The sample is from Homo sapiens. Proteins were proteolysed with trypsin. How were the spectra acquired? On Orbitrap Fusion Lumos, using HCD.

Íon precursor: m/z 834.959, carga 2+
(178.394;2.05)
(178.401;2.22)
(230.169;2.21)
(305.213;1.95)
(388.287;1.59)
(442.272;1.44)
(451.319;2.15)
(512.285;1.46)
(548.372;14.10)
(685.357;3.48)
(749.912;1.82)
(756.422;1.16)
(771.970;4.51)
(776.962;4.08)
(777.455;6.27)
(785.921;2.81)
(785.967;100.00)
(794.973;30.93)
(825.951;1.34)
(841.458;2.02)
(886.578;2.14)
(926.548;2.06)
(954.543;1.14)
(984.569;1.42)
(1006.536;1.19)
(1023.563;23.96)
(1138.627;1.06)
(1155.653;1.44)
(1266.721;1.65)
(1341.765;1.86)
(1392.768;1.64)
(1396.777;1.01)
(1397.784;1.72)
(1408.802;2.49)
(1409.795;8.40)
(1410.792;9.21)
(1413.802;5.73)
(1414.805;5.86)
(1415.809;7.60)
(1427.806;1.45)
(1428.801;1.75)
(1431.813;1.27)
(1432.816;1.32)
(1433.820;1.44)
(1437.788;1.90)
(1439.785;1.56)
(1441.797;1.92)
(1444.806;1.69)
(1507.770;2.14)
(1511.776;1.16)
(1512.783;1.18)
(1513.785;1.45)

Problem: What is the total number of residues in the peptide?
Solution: Its length is 8 residues.

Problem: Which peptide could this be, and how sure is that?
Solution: [+304.2071]-HQDRLS[+79.9663]PK[+304.2071]
Match probability: 99%

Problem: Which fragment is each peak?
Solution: 451.319 y1 | 548.372 y2 | 442.272 b1 | 685.357 b3 | 841.458 b4 | 954.543 b5 | 886.578 y5-H3PO4 | 1023.563 b6-H3PO4 | 512.285 b6-H3PO4 2+ | 926.548 a5 | 785.967 parent-H3PO4 2+ | 825.951 parent-H2O 2+ | 305.213 whole tag

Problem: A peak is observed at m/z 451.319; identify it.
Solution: The peak at m/z 451.319 is assigned to y1, which represents the last residue (K), charge 1+.